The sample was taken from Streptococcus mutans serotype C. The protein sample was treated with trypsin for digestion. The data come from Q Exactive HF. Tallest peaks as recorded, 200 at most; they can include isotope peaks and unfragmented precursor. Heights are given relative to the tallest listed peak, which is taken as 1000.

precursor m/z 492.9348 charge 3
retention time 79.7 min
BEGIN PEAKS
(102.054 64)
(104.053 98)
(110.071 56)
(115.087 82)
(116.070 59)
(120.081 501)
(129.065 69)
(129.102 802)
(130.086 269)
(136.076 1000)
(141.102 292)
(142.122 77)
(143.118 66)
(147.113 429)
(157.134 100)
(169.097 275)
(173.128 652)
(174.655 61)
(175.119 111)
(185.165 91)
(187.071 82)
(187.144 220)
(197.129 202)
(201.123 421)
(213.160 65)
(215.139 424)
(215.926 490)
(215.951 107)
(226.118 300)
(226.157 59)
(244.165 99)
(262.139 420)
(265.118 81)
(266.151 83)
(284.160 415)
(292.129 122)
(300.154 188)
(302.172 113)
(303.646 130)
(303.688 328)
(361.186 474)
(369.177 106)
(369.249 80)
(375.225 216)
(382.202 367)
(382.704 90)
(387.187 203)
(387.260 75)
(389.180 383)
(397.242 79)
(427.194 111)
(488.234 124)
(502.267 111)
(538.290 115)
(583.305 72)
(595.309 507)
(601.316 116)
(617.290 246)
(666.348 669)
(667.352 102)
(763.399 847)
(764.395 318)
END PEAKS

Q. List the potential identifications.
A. ITSIADIPAGYIDK
Match probability: 99%

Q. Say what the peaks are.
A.
mz,ion
147.11,y1
262.14,y2
375.23,y3
538.29,y4
595.31,y5
666.35,y6
763.40,y7
382.20,y7^2
215.14,b2
302.17,b3
601.32,b6
129.10,y1-H2O
130.09,y1-NH3
197.13,b2-H2O
284.16,b3-H2O
397.24,b4-H2O
583.31,b6-H2O
187.14,a2
129.07,internal AG
141.10,internal PA-CO
169.10,internal PA
173.13,internal SI-CO
187.07,internal AD
201.12,internal SI
226.12,internal PAG
292.13,internal AGY
300.15,internal IAD
387.19,internal SIAD
389.18,internal PAGY
502.27,internal PAGYI
617.29,internal PAGYID
136.08,imm. Y
382.70,y7^2 M+1
667.35,y6 M+1
764.40,y7 M+1